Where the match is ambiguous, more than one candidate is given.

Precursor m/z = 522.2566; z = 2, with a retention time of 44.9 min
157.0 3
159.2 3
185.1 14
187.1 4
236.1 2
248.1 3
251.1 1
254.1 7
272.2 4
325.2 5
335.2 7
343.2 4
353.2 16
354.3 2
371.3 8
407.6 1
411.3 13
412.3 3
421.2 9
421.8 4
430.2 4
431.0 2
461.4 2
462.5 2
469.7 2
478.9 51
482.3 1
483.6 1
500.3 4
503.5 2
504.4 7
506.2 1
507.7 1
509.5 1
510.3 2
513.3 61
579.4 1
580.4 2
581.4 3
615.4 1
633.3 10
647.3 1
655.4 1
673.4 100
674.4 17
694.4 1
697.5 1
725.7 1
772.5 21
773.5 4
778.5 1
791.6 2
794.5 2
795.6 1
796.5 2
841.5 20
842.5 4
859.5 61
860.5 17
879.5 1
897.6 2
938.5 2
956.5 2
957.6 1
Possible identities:
1) SPSVFDYTK (confidence 99%)
Formula: C48H70N10O16
Precursor mass error: +1.5 ppm
Bond coverage: 6 of 8
Protein match: Glutamate--tRNA ligase (gltX, A0A1M5WLZ5)
Protein positions: 311-319
Protein's organism: Butyrivibrio fibrisolvens
Observed mass: 1042.499 Da
Peak annotations: 157.0 = a2+; 185.1 = b2+; 248.1 = y2+; 254.1 = b3-H2O+; 272.2 = b3+; 343.2 = a4+; 353.2 = b4-H2O+; 354.3 = b4-H2O+ iso1; 371.3 = b4+; 411.3 = y3+; 412.3 = y3+ iso1; 421.2 = y7-H2O++; 430.2 = y7++; 478.9 = y8++; 500.3 = b5-H2O+; 513.3 = prec-H2O++; 633.3 = b6+; 673.4 = y5+; 674.4 = y5+ iso1; 772.5 = y6+; 773.5 = y6+ iso1; 841.5 = y7-H2O+; 859.5 = y7+; 860.5 = y7+ iso1; 956.5 = y8+; 957.6 = y8+ iso1

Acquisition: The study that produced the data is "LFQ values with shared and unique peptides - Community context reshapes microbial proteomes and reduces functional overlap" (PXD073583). Recorded for this sample: medium: YCFA medium. Protease: trypsin. Fragmentation was carried out by CID. Fragment masses are of low resolution, good to about 0.5 m/z.